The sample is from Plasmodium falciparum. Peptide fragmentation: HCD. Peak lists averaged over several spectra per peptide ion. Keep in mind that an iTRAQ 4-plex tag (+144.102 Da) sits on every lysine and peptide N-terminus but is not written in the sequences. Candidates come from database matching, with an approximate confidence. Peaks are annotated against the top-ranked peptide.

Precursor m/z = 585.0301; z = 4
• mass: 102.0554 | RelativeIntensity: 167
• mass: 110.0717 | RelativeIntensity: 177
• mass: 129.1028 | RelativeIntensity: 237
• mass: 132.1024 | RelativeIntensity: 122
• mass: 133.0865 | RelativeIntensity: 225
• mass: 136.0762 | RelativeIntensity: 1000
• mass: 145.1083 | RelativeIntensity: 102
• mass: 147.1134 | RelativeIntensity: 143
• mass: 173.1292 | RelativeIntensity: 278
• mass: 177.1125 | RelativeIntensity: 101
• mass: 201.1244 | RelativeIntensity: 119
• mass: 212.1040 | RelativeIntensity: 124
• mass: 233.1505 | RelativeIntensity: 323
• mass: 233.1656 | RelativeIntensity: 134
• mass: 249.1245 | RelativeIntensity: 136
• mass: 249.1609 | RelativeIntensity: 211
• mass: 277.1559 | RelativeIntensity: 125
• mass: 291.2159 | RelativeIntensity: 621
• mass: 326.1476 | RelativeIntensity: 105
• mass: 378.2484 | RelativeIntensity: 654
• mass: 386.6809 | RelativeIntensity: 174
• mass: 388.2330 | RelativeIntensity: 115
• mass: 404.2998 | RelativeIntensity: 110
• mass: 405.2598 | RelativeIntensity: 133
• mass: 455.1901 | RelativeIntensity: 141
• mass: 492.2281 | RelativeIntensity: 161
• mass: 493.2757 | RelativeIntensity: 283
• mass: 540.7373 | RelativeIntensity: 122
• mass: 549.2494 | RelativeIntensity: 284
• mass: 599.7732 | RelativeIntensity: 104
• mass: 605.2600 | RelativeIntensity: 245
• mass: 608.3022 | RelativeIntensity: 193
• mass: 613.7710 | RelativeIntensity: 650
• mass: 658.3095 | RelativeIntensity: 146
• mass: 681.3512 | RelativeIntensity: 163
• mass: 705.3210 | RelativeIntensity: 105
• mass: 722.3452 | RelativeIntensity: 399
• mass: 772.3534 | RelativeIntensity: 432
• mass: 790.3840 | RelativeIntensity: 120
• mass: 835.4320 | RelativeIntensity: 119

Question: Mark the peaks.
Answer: y1 = 291.2159, y2 = 378.2484, y3 = 493.2757, y4 = 608.3022, y5 = 722.3452, y6 = 835.4320, b4 = 658.3095, b5 = 772.3534, b5++ = 386.6809, b7++ = 492.2281, b8++ = 549.2494, b9++ = 613.7710, y5-NH3 = 705.3210, b8-NH3++ = 540.7373, b9-NH3++ = 605.2600, internal NP = 212.1040, internal YL-CO = 249.1609, internal YL = 277.1559, internal NNP = 326.1476, internal PNNE = 455.1901, immonium E = 102.0554, immonium H = 110.0717, immonium Y = 136.0762, cleaved tag = 145.1083

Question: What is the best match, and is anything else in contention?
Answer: DHFNNPNNEYLINDDSK, 99%

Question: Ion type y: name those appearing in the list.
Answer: y1, y2, y3, y4, y5 and y6.